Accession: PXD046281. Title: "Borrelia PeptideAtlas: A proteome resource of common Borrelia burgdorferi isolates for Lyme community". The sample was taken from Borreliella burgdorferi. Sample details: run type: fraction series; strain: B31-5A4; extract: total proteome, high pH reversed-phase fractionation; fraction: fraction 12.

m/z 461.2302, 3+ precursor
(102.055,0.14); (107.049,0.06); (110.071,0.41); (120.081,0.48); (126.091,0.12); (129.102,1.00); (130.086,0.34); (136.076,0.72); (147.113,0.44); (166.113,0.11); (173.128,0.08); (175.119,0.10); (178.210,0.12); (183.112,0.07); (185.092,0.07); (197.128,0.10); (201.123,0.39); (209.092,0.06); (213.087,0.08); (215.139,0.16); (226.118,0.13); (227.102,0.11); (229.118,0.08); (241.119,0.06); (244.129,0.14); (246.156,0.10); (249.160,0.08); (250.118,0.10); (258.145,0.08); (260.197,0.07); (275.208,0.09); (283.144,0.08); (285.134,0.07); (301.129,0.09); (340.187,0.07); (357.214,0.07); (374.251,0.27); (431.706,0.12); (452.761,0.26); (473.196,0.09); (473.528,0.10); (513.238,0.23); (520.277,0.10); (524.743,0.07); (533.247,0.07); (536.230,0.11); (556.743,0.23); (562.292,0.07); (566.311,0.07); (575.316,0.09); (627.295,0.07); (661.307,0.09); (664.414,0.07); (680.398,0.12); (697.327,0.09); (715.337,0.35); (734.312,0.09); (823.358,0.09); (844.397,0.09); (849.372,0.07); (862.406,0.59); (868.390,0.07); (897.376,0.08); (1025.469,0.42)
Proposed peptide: KDLLMQN[Deamidated]NNYK [possible] / KDLLMQNN[Deamidated]NYK [unlikely] / KDLLMQNNN[Deamidated]YK [unlikely] / KDLLMQ[Deamidated]NNNYK [unlikely]
Peak annotations under the best match: 147.11 (y1) | 1025.47 (y8) | 513.24 (y8++) | 627.30 (y10++) | 244.13 (b2) | 357.21 (b3) | 129.10 (y1-H2O) | 130.09 (y1-NH3) | 226.12 (b2-H2O) | 227.10 (b2-NH3) | 340.19 (b3-NH3) | 136.08 (imm. Y)